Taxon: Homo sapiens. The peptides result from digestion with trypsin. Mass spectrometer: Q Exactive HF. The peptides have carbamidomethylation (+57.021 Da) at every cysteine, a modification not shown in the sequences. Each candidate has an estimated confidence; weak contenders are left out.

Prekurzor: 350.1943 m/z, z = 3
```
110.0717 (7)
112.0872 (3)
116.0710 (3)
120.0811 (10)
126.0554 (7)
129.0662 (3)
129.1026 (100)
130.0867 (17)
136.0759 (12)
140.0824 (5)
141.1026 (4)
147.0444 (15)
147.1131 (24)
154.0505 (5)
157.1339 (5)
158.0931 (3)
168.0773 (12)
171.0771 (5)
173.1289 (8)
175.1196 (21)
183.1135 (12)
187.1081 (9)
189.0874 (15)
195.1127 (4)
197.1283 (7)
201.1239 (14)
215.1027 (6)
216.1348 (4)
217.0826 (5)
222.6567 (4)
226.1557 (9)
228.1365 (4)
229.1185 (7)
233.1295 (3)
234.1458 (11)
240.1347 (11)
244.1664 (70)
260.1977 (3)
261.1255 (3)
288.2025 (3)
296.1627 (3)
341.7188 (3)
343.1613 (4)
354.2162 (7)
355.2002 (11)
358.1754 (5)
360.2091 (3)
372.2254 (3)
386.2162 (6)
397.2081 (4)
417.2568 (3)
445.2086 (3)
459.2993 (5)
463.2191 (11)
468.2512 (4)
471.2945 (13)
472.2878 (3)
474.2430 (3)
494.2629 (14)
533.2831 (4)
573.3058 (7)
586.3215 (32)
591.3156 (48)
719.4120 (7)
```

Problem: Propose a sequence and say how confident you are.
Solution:
1. LSEKPPYSK (prob. 0.99)

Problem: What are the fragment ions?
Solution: y(1)-H2O at 129.1026; y(1)-NH3 at 130.0867; imm Y at 136.0759; y(1) at 147.1131; a(2) at 173.1289; b(2)-H2O at 183.1135; b(2) at 201.1239; y(2)-H2O at 216.1348; y(2) at 234.1458; y(5)++ at 296.1627; EKP internal at 355.2002; PPY internal at 358.1754; y(6)++ at 360.2091; y(3) at 397.2081; PPYS internal at 445.2086; y(8)++ at 468.2512; y(4) at 494.2629; y(5)-H2O at 573.3058; y(5) at 591.3156; y(6) at 719.4120

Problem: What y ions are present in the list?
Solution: y1, y2, y3, y4, y5, y6 and y8.

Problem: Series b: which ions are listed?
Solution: b2.

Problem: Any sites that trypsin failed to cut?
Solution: Missed cleavages: none.

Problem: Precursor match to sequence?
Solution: Against the calculated m/z of 350.1940, the error is +1.0 ppm.